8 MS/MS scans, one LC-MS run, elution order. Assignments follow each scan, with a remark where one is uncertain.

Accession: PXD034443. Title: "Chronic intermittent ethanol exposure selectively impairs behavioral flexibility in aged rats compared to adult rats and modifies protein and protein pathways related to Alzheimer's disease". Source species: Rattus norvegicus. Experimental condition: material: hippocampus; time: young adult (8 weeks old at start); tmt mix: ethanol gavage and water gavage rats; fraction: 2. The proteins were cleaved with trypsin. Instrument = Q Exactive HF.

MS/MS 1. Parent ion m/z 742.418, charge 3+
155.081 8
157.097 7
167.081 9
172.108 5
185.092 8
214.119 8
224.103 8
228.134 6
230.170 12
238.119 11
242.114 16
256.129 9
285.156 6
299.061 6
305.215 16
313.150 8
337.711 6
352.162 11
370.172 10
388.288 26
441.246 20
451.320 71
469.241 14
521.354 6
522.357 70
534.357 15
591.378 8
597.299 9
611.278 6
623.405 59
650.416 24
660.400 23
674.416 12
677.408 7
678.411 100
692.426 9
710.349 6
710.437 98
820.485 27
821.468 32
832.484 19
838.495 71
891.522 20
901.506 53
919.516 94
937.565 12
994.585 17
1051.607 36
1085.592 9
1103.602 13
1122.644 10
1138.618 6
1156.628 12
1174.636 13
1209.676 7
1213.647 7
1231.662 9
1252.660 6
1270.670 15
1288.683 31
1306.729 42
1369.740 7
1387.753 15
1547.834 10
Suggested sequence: K(+304.21)TGSPGSPSAGGVQSTAK(+304.21) (98%)
Theoretical neutral mass: 2224.2309 Da; Neutral mass: 2224.232 Da
Peaks accounted for:
155.081 8 int PG
157.097 7 int GV
167.081 9 int SP-H2O
172.108 5 ?
185.092 8 int SP
214.119 8 int GGV
224.103 8 int GSP-H2O
228.134 6 int VQ
230.170 12 ?
238.119 11 int PSA-H2O
242.114 16 int GSP
256.129 9 int PSA
285.156 6 int GVQ
299.061 6 ?
305.215 16 intact tag
313.150 8 int PSAG
337.711 6 ?
352.162 11 ?
370.172 10 int PSAGG
388.288 26 ?
441.246 20 ?
451.320 71 y1
469.241 14 int PSAGGV
521.354 6 ?
522.357 70 y2
534.357 15 b2
591.378 8 b3
597.299 9 ?
611.278 6 ?
623.405 59 y3
650.416 24 a4
660.400 23 b4-H2O
674.416 12 ?
677.408 7 ?
678.411 100 b4
692.426 9 y4-H2O
710.349 6 ?
710.437 98 y4
820.485 27 y5-H2O
821.468 32 y5-NH3
832.484 19 b6
838.495 71 y5
891.522 20 a7
901.506 53 b7-H2O
919.516 94 b7
937.565 12 y6
994.585 17 y7
1051.607 36 y8
1085.592 9 b9-H2O
1103.602 13 b9
1122.644 10 y9
1138.618 6 ?
1156.628 12 b10-H2O
1174.636 13 b10
1209.676 7 y10
1213.647 7 b11-H2O
1231.662 9 b11
1252.660 6 ?
1270.670 15 b12-H2O
1288.683 31 b12
1306.729 42 y11
1369.740 7 b13-H2O
1387.753 15 b13
1547.834 10 y14

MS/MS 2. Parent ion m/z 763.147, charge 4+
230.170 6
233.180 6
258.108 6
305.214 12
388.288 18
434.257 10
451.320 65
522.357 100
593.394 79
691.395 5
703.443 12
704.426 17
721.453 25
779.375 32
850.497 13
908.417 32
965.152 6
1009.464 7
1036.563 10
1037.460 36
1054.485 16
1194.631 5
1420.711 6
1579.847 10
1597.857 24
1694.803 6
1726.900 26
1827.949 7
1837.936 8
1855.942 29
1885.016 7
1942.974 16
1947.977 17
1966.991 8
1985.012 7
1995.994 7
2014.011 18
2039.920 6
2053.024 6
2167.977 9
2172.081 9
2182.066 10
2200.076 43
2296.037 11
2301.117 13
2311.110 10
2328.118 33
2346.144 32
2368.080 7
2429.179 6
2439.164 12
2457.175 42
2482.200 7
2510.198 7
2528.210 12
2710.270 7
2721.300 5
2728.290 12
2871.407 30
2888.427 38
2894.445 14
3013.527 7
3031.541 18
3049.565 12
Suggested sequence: ESEEEEK(+304.21)K(+304.21)EESAGEEQAAK(+304.21) (99%)
Theoretical neutral mass: 3048.5557 Da; Neutral mass: 3048.559 Da
Peaks accounted for:
230.170 6 ?
233.180 6 ?
258.108 6 int EQ
305.214 12 intact tag
388.288 18 ?
434.257 10 ?
451.320 65 y1
522.357 100 y2
593.394 79 y3
691.395 5 int EEK(+304.21)
703.443 12 y4-H2O
704.426 17 y4-NH3
721.453 25 y4
779.375 32 ?
850.497 13 y5
908.417 32 ?
965.152 6 ?
1009.464 7 ?
1036.563 10 y7
1037.460 36 ?
1054.485 16 ?
1194.631 5 y9
1420.711 6 ?
1579.847 10 b8-H2O
1597.857 24 b8
1694.803 6 ?
1726.900 26 b9
1827.949 7 a10
1837.936 8 b10-H2O
1855.942 29 b10
1885.016 7 y12
1942.974 16 b11
1947.977 17 ?
1966.991 8 ?
1985.012 7 ?
1995.994 7 b12-H2O
2014.011 18 b12
2039.920 6 ?
2053.024 6 b13-H2O
2167.977 9 ?
2172.081 9 a14
2182.066 10 b14-H2O
2200.076 43 b14
2296.037 11 ?
2301.117 13 ?
2311.110 10 b15-H2O
2328.118 33 ?
2346.144 32 ?
2368.080 7 ?
2429.179 6 a16
2439.164 12 b16-H2O
2457.175 42 b16
2482.200 7 ?
2510.198 7 b17-H2O
2528.210 12 b17
2710.270 7 ?
2721.300 5 ?
2728.290 12 ?
2871.407 30 ?
2888.427 38 ?
2894.445 14 ?
3013.527 7 ?
3031.541 18 ?
3049.565 12 prec

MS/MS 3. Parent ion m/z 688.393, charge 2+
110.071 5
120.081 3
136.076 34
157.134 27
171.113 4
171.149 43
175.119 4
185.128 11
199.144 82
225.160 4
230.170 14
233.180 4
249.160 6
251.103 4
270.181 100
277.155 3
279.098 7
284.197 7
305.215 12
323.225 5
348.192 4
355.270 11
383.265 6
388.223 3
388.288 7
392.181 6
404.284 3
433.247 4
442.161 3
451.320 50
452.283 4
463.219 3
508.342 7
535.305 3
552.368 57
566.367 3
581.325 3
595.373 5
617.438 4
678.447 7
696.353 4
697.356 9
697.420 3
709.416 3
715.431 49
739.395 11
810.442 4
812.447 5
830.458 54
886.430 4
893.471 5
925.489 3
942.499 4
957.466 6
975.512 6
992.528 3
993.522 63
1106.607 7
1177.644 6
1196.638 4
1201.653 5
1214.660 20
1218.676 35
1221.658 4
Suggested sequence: VVAIYDYTK(+304.21) (99%)
Theoretical neutral mass: 1374.7720 Da; Neutral mass: 1374.771 Da
Peaks accounted for:
110.071 5 ?
120.081 3 ?
136.076 34 imm. Y
157.134 27 int AI-CO
171.113 4 int VA
171.149 43 a2
175.119 4 ?
185.128 11 int AI
199.144 82 b2
225.160 4 ?
230.170 14 ?
233.180 4 ?
249.160 6 int IY-CO
251.103 4 int YD-CO
270.181 100 b3
277.155 3 int IY
279.098 7 int YD
284.197 7 int VAI
305.215 12 intact tag
323.225 5 ?
348.192 4 int AIY
355.270 11 a4
383.265 6 b4
388.223 3 ?
388.288 7 ?
392.181 6 int IYD
404.284 3 ?
433.247 4 ?
442.161 3 int YDY
451.320 50 y1
452.283 4 ?
463.219 3 int AIYD
508.342 7 ?
535.305 3 ?
552.368 57 y2
566.367 3 ?
581.325 3 ?
595.373 5 ?
617.438 4 ?
678.447 7 ?
696.353 4 ?
697.356 9 ?
697.420 3 y3-H2O
709.416 3 ?
715.431 49 y3
739.395 11 ?
810.442 4 ?
812.447 5 y4-H2O
830.458 54 y4
886.430 4 ?
893.471 5 ?
925.489 3 ?
942.499 4 ?
957.466 6 ?
975.512 6 y5-H2O
992.528 3 ?
993.522 63 y5
1106.607 7 y6
1177.644 6 y7
1196.638 4 ?
1201.653 5 ?
1214.660 20 ?
1218.676 35 ?
1221.658 4 ?

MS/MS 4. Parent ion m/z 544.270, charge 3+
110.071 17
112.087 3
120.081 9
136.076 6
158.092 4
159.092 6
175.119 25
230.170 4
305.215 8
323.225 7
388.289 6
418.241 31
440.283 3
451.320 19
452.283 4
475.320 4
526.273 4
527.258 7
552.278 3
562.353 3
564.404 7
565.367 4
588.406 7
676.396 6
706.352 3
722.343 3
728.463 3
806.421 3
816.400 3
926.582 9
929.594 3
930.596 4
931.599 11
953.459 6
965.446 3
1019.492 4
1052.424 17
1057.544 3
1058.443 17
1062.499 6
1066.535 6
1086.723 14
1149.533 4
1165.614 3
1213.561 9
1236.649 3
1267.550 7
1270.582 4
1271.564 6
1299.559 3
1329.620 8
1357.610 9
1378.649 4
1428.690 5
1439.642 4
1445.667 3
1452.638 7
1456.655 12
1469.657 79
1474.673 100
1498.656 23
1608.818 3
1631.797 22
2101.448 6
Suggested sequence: (+304.21)-C(+57.02)SPGWLADGSVR plus a sodium ion in place of a proton (+21.982 Da), site not determined (90%)
Neutral mass: 1629.788 Da
Peaks accounted for:
110.071 17 ?
112.087 3 imm. R-NH3
120.081 9 ?
136.076 6 ?
158.092 4 y1-NH3
159.092 6 imm. W
175.119 25 y1
230.170 4 ?
305.215 8 intact tag
323.225 7 ?
388.289 6 ?
418.241 31 y4
440.283 3 ?
451.320 19 ?
452.283 4 ?
475.320 4 ?
526.273 4 ?
527.258 7 ?
552.278 3 b2
562.353 3 ?
564.404 7 ?
565.367 4 ?
588.406 7 ?
676.396 6 ?
706.352 3 b4
722.343 3 y7-NH3
728.463 3 ?
806.421 3 ?
816.400 3 ?
926.582 9 ?
929.594 3 ?
930.596 4 ?
931.599 11 ?
953.459 6 ?
965.446 3 y9-NH3
1019.492 4 ?
1052.424 17 ?
1057.544 3 ?
1058.443 17 ?
1062.499 6 y10-NH3
1066.535 6 ?
1086.723 14 ?
1149.533 4 y11-NH3
1165.614 3 ?
1213.561 9 b8
1236.649 3 ?
1267.550 7 ?
1270.582 4 b9
1271.564 6 ?
1299.559 3 ?
1329.620 8 a10
1357.610 9 b10
1378.649 4 ?
1428.690 5 ?
1439.642 4 ?
1445.667 3 ?
1452.638 7 ?
1456.655 12 ?
1469.657 79 ?
1474.673 100 ?
1498.656 23 ?
1608.818 3 ?
1631.797 22 ?
2101.448 6 ?

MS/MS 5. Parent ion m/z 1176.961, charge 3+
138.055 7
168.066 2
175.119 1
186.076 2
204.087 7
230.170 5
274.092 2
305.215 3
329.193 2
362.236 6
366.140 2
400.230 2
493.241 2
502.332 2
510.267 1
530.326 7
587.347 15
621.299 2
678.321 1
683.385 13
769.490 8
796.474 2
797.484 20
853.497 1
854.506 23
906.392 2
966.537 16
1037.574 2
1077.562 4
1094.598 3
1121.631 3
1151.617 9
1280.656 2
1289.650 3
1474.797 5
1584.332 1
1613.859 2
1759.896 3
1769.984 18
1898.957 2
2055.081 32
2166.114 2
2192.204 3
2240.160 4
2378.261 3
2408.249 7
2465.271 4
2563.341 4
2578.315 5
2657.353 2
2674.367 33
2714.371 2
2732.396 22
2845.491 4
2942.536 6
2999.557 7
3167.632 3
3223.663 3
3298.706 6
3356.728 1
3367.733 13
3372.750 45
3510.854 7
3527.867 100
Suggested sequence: (+304.21)-GPAGPIGPP(+15.99)GPAGQP(+15.99)GDK(+304.21)GEGGAP(+15.99)GLP(+15.99)GIAGPR (75%) or something else (25%)
Neutral mass: 3527.861 Da
Peaks accounted for:
138.055 7 ?
168.066 2 ?
175.119 1 y1
186.076 2 ?
204.087 7 ?
230.170 5 ?
274.092 2 ?
305.215 3 intact tag
329.193 2 y3
362.236 6 b1
366.140 2 ?
400.230 2 y4
493.241 2 int PP(+15.99)GPAG
502.332 2 a3
510.267 1 ?
530.326 7 b3
587.347 15 b4
621.299 2 ?
678.321 1 ?
683.385 13 y7
769.490 8 a6
796.474 2 y8
797.484 20 b6
853.497 1 y9
854.506 23 b7
906.392 2 ?
966.537 16 y10
1037.574 2 y11
1077.562 4 y12-NH3
1094.598 3 y12
1121.631 3 b10
1151.617 9 y13
1280.656 2 y14
1289.650 3 ?
1474.797 5 b14
1584.332 1 y32 2+
1613.859 2 ?
1759.896 3 b17
1769.984 18 y16
1898.957 2 ?
2055.081 32 y19
2166.114 2 y20-NH3
2192.204 3 b18
2240.160 4 y21
2378.261 3 b20
2408.249 7 y23
2465.271 4 y24
2563.341 4 b23
2578.315 5 y25
2657.353 2 y26-H2O
2674.367 33 ?
2714.371 2 y27-H2O
2732.396 22 y27
2845.491 4 y28
2942.536 6 y29
2999.557 7 y30
3167.632 3 y32
3223.663 3 ?
3298.706 6 ?
3356.728 1 ?
3367.733 13 ?
3372.750 45 ?
3510.854 7 ?
3527.867 100 ?

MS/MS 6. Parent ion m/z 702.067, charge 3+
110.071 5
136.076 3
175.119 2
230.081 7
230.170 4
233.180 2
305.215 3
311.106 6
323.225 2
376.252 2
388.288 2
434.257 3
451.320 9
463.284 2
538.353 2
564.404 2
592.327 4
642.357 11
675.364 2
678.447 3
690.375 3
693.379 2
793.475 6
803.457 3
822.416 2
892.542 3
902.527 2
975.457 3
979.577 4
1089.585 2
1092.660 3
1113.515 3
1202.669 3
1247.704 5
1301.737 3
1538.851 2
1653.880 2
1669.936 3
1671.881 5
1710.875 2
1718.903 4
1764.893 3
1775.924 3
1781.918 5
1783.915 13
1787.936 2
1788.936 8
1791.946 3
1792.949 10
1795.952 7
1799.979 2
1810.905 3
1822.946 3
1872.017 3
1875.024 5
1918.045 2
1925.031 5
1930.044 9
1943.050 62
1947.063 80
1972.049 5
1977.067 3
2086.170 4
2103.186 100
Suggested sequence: unassigned
Neutral mass: 2103.179 Da

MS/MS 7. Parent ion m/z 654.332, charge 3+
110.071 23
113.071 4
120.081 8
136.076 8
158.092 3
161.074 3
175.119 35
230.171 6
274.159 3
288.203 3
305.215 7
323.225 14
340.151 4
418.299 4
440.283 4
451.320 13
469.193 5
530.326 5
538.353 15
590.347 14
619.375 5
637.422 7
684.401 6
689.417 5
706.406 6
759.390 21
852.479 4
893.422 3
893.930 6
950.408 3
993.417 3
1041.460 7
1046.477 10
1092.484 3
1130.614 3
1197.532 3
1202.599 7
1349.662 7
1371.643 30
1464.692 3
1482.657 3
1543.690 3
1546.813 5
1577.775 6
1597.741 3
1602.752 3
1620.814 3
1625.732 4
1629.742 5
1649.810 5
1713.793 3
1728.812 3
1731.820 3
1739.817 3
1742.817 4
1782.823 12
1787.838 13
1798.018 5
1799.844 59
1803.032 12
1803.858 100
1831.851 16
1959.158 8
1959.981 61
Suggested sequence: no confident match
Neutral mass: 1959.974 Da

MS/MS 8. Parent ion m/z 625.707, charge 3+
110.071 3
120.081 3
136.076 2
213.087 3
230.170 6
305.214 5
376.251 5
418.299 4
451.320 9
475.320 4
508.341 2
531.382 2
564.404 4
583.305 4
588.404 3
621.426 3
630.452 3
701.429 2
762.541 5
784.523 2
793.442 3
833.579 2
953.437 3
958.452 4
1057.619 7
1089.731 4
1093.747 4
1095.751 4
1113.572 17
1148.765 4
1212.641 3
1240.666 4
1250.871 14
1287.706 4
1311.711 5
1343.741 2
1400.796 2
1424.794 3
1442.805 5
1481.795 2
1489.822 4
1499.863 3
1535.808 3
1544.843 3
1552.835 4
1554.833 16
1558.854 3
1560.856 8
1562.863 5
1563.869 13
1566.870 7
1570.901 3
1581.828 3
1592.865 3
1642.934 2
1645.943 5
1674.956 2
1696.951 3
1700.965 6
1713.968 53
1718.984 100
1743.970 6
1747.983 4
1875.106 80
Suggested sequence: (+304.21)-AVLTEGTDVVIK(+304.21) + a sodium ion in place of a proton (+21.982 Da) (site open) (40%) or something else (60%)
Neutral mass: 1874.099 Da
Peaks accounted for:
110.071 3 ?
120.081 3 ?
136.076 2 ?
213.087 3 ?
230.170 6 ?
305.214 5 intact tag
376.251 5 b1
418.299 4 ?
451.320 9 y1
475.320 4 b2
508.341 2 ?
531.382 2 ?
564.404 4 y2
583.305 4 ?
588.404 3 b3
621.426 3 ?
630.452 3 ?
701.429 2 ?
762.541 5 y4
784.523 2 ?
793.442 3 ?
833.579 2 ?
953.437 3 ?
958.452 4 ?
1057.619 7 y7
1089.731 4 ?
1093.747 4 ?
1095.751 4 ?
1113.572 17 b8
1148.765 4 ?
1212.641 3 b9
1240.666 4 ?
1250.871 14 ?
1287.706 4 y9
1311.711 5 b10
1343.741 2 ?
1400.796 2 y10
1424.794 3 b11
1442.805 5 ?
1481.795 2 ?
1489.822 4 ?
1499.863 3 y11
1535.808 3 ?
1544.843 3 ?
1552.835 4 ?
1554.833 16 ?
1558.854 3 ?
1560.856 8 ?
1562.863 5 ?
1563.869 13 ?
1566.870 7 ?
1570.901 3 ?
1581.828 3 ?
1592.865 3 ?
1642.934 2 ?
1645.943 5 ?
1674.956 2 ?
1696.951 3 ?
1700.965 6 ?
1713.968 53 ?
1718.984 100 ?
1743.970 6 ?
1747.983 4 ?
1875.106 80 prec